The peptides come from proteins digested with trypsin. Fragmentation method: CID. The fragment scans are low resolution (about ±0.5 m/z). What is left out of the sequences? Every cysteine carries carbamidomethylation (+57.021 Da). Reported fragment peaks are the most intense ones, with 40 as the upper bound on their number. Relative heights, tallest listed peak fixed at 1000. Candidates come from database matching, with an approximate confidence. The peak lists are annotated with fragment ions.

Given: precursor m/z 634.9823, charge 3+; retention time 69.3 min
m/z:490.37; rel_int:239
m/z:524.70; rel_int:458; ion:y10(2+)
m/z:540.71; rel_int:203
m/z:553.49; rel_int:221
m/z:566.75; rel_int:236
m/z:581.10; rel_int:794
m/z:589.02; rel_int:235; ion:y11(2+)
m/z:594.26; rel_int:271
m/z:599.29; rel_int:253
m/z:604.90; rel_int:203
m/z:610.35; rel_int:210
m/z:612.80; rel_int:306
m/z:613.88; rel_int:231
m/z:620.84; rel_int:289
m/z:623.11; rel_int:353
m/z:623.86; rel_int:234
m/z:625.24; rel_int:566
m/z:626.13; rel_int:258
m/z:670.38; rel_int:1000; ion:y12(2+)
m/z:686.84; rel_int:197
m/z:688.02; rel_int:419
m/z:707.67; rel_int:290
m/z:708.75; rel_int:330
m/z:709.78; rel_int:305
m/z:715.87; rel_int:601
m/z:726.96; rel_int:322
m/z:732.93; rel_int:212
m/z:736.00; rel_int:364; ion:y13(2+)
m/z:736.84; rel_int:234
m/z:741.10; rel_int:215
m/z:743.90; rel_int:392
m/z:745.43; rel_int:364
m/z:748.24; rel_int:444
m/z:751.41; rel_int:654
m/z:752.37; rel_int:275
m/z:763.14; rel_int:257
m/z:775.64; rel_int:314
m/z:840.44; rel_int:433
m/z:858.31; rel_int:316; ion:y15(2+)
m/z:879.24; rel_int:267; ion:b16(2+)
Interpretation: STMLMYQSPTTGLFPTK
Match confidence: fairly confident
Runners-up: nothing close
Modified residues: none
Molecular formula: C85H135N19O26S2
Calculated monoisotopic mass: 1901.9267 Da
Precursor error: -0.9 ppm
Matched intensity: 19%
Bond coverage: 6 of 16
Order taken from the database: S1-T2, M3-L4, S8-T16